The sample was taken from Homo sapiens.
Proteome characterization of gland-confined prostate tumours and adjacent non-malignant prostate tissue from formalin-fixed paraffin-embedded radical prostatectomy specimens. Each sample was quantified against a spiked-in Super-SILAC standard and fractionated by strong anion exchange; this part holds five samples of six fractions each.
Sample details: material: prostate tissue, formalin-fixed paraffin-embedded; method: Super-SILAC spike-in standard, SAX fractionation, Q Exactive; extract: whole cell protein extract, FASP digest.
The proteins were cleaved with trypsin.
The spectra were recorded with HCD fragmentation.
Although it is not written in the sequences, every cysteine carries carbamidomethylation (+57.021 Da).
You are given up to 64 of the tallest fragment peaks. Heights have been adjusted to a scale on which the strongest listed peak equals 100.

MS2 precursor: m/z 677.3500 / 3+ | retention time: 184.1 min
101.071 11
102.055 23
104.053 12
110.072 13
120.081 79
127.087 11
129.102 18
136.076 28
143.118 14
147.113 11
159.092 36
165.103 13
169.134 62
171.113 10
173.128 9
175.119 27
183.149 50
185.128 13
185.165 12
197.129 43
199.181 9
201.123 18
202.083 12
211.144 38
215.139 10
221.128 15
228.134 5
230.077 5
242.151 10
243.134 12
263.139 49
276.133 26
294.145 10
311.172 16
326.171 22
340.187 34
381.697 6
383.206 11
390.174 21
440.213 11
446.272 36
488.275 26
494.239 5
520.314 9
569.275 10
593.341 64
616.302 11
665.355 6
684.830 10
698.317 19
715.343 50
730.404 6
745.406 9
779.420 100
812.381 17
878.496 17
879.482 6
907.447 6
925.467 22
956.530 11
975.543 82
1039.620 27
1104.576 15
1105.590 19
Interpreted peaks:
175.119,y1 +R
446.272,y4 +SLA
593.341,y5 +F
779.420,y6 +W
878.496,y7 +V
975.543,y8 +P
488.275,y8 2+
1104.576,y9 +E
276.133,b2 +FQ
390.174,b3 +N
715.343,b6 +PVE
812.381,b7 +P
925.467,b8 +I
381.697,y6-NH3 2+
569.275,b5-NH3
698.317,b6-NH3
169.134,internal PV-CO
173.128,internal SL-CO
183.149,internal PI-CO
185.128,internal LA
197.129,internal PV
201.123,internal SL
211.144,internal PI
215.139,internal IE-CO
243.134,internal IE
311.172,internal NPV
326.171,internal PVE
340.187,internal EPI
383.206,internal PVW
440.213,internal NPVE
665.355,internal PVEPIE
101.071,immonium Q
102.055,immonium E
120.081,immonium F
159.092,immonium W
Interpretation: FQNPVEPIEPVWFSLAR via the M+1 peak
P(correct): 0.75
Other possibilities: FQN[Deamidated]PVEPIEPVWFSLAR (confidence 0.15)
From protein: Acrosomal protein KIAA1210 (KIAA1210, Q9ULL0)